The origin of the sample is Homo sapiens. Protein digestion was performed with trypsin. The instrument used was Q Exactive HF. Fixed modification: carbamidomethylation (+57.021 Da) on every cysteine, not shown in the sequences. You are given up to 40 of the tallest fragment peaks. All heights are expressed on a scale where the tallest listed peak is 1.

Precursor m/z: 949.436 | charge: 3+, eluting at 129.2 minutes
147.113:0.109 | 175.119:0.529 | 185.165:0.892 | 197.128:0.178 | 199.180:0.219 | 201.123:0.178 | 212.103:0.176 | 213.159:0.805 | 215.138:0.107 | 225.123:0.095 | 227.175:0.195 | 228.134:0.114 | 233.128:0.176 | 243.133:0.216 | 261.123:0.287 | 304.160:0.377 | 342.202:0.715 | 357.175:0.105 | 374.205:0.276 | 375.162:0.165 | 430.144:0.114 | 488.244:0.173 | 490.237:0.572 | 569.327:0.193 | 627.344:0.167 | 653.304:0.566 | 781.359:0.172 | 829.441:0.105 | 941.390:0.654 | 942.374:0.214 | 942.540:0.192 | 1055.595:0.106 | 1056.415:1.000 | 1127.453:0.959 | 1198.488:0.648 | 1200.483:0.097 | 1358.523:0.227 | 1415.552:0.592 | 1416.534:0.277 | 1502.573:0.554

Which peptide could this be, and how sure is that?
VIEINPYLLGTMSGCAADCQYWER
Probability correct: 99%

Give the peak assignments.
- y1, 175.12
- y2, 304.16
- y3, 490.24
- y4, 653.30
- y5, 781.36
- y6, 941.39
- y7, 1056.42
- y8, 1127.45
- y9, 1198.49
- y10, 1358.52
- y11, 1415.55
- y12, 1502.57
- b2, 213.16
- b3, 342.20
- b5, 569.33
- b7, 829.44
- a2, 185.17
- int. LL-CO, 199.18
- int. NP, 212.10
- int. IE-CO, 215.14
- int. IE-H2O, 225.12
- int. LL, 227.18
- int. IN, 228.13
- int. PY-CO, 233.13
- int. IE, 243.13
- int. PY, 261.12
- int. EIN, 357.18
- int. PYL, 374.21

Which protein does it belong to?
Proteasome subunit beta type-8 (PSMB8, P28062), residues 106 to 129.

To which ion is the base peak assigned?
The annotation at m/z 1056.415 is y7, which stands for the last 7 residues (DCQYWER), charge 1+.

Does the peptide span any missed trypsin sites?
No site was missed.